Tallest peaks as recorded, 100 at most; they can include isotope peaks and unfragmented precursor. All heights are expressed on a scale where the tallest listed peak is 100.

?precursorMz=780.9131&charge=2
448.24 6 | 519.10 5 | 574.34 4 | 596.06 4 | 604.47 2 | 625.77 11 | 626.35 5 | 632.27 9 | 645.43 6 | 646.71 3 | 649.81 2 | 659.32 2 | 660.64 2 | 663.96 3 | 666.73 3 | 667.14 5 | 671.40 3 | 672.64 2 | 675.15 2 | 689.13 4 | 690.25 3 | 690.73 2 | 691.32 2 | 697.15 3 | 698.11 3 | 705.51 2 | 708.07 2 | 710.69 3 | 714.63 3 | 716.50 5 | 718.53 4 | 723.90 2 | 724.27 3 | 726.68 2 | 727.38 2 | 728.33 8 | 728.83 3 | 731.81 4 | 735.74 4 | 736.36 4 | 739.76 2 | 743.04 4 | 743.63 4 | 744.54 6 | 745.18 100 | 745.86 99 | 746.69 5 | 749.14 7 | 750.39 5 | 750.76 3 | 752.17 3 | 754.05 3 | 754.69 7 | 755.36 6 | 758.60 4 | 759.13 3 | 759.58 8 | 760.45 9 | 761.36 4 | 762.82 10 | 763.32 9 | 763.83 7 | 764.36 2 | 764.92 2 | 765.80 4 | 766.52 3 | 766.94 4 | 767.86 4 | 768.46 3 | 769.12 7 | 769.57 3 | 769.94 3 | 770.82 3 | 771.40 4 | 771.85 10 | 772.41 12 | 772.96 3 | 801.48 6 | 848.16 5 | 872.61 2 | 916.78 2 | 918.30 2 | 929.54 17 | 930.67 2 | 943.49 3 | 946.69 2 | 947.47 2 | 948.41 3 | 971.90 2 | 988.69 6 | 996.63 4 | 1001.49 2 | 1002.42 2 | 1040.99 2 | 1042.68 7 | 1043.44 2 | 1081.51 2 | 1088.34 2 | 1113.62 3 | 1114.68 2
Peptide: YFHALGAGVIEEVR (0.99)
Molecular formula: C72H109N19O20
Calculated monoisotopic mass: 1559.8096 Da
Matched intensity: 16%
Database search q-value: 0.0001
Measured neutral mass: 1559.812 Da
Peak identities: b3 at 448.24, y12^2 at 625.77, b5 at 632.27, y5 at 645.43, b6-H2O at 671.40, y6 at 744.54, b7 at 760.45, b7 iso1 at 761.36, precursor-H2O^2 at 771.85, y7 at 801.48, y8 at 872.61, y9 at 929.54, y9 iso1 at 930.67, y10 at 1042.68

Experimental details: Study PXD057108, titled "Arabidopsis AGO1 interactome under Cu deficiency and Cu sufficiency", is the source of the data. organism=Arabidopsis thaliana. The study searches for proteins interacting with ARGONAUTE 1 (AGO1) in Arabidopsis seedlings grown under copper deficiency or copper sufficiency. Twin-Strep-tagged AGO1 complexes from independent transgenic lines were affinity purified and identified by tandem MS, with a TST-GFP line as a control for nonspecific binding. Conditions of this sample: strain: Col-0; material: seedlings; time: 12 days growth; extract: Strep-Tactin affinity purification of TST-AGO1 complexes. The proteins were cleaved with trypsin. The spectra come from Orbitrap Fusion, and fragmentation was by CID. Fragments were measured at unit resolution, so match them within 0.5 m/z.